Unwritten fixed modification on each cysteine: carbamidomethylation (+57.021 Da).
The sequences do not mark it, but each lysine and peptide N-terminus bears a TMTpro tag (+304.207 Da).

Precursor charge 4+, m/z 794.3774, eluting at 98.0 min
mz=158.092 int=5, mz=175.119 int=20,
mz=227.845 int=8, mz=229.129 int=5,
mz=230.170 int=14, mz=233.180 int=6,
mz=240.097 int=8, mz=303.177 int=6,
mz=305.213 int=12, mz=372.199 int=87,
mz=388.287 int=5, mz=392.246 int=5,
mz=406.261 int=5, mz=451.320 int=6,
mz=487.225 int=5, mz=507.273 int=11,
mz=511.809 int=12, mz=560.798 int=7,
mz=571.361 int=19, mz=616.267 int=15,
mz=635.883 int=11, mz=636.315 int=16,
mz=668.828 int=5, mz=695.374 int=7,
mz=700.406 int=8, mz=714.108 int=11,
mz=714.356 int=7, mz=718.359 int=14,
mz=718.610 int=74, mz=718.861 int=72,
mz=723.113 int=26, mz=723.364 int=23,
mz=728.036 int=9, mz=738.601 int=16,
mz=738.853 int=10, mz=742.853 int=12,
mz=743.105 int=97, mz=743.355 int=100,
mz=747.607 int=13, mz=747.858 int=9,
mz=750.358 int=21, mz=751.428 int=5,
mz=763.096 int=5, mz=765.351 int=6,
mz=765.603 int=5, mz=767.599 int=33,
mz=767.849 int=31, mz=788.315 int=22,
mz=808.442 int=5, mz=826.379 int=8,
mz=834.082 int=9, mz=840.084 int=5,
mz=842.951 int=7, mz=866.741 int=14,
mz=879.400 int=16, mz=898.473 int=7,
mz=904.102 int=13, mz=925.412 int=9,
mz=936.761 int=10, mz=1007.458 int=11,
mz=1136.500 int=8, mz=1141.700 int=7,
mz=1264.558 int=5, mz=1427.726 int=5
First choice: SDENEQEQQS(ph)DTEEGSNKK
Confidence: high, 95%
Other candidates: SDENEQEQQSDT(ph)EEGSNKK, very low, 5%
Formula: C107[13C]21H208N29[15N]6O55P; Backbone bonds with an ion: 13 of 18; Protein's organism: Homo sapiens; Measured neutral mass: 3173.480 Da; Termini: one end was not made by the enzyme; Stretches of unproven order: Q9-S10, D11-T12, G15-K18
Marked peaks (first sequence):
mz,ion
451.320,y1
571.361,y5++
635.883,y6++
700.406,y7++
808.442,y9++
392.246,b1
507.273,b2
636.315,b3
750.358,b4
879.400,b5
1007.458,b6
1136.500,b7
1264.558,b8
842.951,y10-H3PO4++
305.213,whole tag

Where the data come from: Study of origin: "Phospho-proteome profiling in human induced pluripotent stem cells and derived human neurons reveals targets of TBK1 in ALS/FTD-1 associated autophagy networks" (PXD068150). The sample was obtained from Homo sapiens. The sample: method: TMTpro 18-plex, Orbitrap HCD MS2. Digestion enzyme: trypsin. The data were collected using HCD fragmentation.